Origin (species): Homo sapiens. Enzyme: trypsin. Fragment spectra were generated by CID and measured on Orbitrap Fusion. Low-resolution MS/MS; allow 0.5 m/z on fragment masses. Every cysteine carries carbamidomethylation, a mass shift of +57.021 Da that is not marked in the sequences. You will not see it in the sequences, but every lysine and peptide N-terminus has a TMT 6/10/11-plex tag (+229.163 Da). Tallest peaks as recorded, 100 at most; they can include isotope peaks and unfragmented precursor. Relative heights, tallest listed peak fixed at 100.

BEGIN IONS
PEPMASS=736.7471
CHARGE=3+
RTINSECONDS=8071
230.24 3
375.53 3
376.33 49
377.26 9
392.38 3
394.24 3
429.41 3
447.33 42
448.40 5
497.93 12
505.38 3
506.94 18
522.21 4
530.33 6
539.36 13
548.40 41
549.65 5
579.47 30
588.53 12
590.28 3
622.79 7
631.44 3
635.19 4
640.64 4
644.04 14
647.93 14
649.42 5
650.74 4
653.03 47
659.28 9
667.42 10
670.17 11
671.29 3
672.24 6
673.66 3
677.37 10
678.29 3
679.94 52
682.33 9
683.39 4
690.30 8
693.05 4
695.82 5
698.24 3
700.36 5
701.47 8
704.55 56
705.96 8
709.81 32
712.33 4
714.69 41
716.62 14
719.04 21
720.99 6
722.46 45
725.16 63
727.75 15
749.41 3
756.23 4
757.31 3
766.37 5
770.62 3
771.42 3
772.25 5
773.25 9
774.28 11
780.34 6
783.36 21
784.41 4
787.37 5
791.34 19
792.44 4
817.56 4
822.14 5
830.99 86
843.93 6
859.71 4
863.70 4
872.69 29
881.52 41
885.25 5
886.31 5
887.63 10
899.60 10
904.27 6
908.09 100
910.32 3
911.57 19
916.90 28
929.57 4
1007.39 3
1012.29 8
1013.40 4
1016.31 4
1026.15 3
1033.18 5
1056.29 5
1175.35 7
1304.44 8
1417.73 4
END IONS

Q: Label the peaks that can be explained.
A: y1+ 376.33; y1+ M+1 377.26; y2+ 447.33; y2+ M+1 448.40; b7-H2O++ 497.93; b7++ 506.94; y3-H2O+ 530.33; b3-H2O+ 539.36; y3+ 548.40; b8-H2O++ 579.47; b8++ 588.53; b9-H2O++ 644.04; y9++ 649.42; b9++ 653.03; y4+ 677.37; y4+ M+1 678.29; y10-H2O++ 704.55; b10++ 709.81; y5+ 791.34; y5+ M+1 792.44; b12++ 830.99; b13-H2O++ 872.69; b13++ 881.52; b14-H2O++ 908.09; b6+ 911.57; b14++ 916.90; b10+ 1417.73

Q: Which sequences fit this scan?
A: AQQLIQTYELNETAK
Posterior probability: 99%

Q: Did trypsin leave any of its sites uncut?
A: No missed cleavages.